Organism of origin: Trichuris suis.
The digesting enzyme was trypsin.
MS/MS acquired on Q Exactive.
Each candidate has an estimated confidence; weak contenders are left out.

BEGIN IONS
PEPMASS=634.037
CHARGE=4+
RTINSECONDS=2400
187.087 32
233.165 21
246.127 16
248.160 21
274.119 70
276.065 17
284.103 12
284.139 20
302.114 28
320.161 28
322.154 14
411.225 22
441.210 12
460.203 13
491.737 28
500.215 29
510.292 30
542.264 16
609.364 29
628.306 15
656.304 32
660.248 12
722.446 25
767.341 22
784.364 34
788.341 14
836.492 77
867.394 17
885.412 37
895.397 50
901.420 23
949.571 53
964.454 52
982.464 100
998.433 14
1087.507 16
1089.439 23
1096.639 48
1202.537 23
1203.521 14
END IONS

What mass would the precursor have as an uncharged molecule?
Evaluating 4 × (m/z − 1.00728) gives 2532.119 Da.

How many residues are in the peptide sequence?
Residues: 19.

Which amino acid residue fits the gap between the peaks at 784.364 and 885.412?
Observed 101.048, residue mass 101.048, matched to threonine (T).

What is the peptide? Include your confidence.
* DWKPWTDC(cam)LWYPTQNMYTK (high, 99%)

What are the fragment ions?
248.16: y2, 411.23: y3, 542.26: y4, 656.30: y5, 784.36: y6, 885.41: y7, 982.46: y8, 491.74: y8^2+, 302.11: b2, 1089.44: b8, 1202.54: b9, 767.34: y6-17, 867.39: y7-18, 964.45: y8-18, 284.10: b2-18, 274.12: a2, 276.07: int. DC(cam), 284.14: int. PW, 441.21: int. PTQN, 460.20: int. C(cam)LW, 500.22: int. PWTD, 660.25: int. PWTDC(cam)
Likely also present: TAFLNLVSYLK, charge 2, m/z 634.87; its peaks: 320.16: b3, 510.29: y4, 609.36: y5, 722.45: y6, 836.49: y7, 949.57: y8, 1096.64: y9